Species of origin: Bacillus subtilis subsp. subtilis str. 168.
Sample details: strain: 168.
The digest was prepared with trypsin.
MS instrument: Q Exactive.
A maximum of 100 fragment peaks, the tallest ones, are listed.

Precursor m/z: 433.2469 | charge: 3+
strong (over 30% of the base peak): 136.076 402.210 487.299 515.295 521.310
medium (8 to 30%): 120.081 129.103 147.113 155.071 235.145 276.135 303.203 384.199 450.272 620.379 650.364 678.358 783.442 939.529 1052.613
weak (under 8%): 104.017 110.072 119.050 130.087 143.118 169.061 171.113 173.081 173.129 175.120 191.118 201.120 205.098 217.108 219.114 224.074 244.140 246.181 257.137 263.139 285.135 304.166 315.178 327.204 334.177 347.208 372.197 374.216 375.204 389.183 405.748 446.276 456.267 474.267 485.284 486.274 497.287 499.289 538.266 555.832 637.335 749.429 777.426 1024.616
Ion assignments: 147.113 y1, 246.181 y2, 303.203 y3, 450.272 y4, 521.310 y5, 620.379 y6, 783.442 y7, 244.140 b2, 315.178 b3, 402.210 b4, 515.295 b5, 678.358 b6, 777.426 b7, 129.103 y1-H2O, 130.087 y1-NH3, 384.199 b4-H2O, 497.287 b5-H2O, 374.216 a4, 487.299 a5, 650.364 a6, 749.429 a7, 143.118 internal VA-CO, 171.113 internal VA, 191.118 internal AF-CO, 205.098 internal FG, 219.114 internal AF, 235.145 internal YV-CO, 263.139 internal YV, 276.135 internal AFG, 304.166 internal FGV, 334.177 internal YVA, 375.204 internal VAFG, 120.081 imm. F, 136.076 imm. Y
Peptide candidates:
1) RSASIYVAFGVK | 0.99
Modified residues: none
Cleavages seen: 10 of 11
From protein: Isoleucine--tRNA ligase (ileS, Q45477)
Location: 205-216
Organism: Bacillus subtilis
Observed mass: 1296.719 Da